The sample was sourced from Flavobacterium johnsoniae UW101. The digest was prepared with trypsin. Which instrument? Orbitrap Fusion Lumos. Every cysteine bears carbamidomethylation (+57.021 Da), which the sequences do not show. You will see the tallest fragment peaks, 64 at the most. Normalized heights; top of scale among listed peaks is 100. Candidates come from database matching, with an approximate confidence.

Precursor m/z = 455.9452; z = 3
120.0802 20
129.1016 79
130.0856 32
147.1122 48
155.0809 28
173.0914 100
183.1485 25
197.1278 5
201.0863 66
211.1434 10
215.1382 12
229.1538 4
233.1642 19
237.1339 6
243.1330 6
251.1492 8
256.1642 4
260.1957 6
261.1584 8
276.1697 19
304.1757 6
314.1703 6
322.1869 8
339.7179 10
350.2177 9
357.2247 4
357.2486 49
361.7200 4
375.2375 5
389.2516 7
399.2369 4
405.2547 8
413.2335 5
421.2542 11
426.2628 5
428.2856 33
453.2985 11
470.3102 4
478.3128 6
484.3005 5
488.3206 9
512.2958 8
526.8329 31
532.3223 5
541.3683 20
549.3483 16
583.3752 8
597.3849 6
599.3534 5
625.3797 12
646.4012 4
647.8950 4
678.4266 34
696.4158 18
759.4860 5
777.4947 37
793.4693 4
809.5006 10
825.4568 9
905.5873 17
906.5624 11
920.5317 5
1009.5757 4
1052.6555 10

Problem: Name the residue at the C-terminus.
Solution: Lysine, i.e. K.

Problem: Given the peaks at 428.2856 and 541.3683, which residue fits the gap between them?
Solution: The residue matching the gap of 113.0827 is leucine or isoleucine (L/I), residue mass 113.0841.

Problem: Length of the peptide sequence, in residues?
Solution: A total of 12 residues.

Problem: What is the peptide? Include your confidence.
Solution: AEIFKVHLAPIK
Probability: 99%

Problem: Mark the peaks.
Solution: 120.08 (Imm-F) | 129.10 (y1-H2O) | 130.09 (y1-NH3) | 147.11 (y1) | 173.09 (a2) | 183.15 (PI-CO internal) | 201.09 (b2) | 211.14 (PI internal) | 215.14 (EI-CO internal) | 233.16 (IF-CO internal) | 237.13 (VH internal) | 243.13 (EI internal) | 251.15 (HL internal) | 260.20 (y2) | 261.16 (IF internal) | 276.17 (FK internal) | 314.17 (b3) | 322.19 (HLA internal) | 339.72 (y6++) | 350.22 (VHL internal) | 357.25 (y3) | 375.24 (FKV internal) | 389.25 (y7++) | 413.23 (b7++) | 421.25 (VHLA internal) | 428.29 (y4) | 453.30 (y8++) | 478.31 (KVHL internal) | 488.32 (IFKV internal) | 512.30 (FKVH internal) | 526.83 (y9++) | 541.37 (y5) | 583.38 (y10++) | 647.90 (y11++) | 678.43 (y6) | 777.49 (y7) | 825.46 (b7) | 905.59 (y8) | 920.53 (b8-H2O) | 1009.58 (b9) | 1052.66 (y9)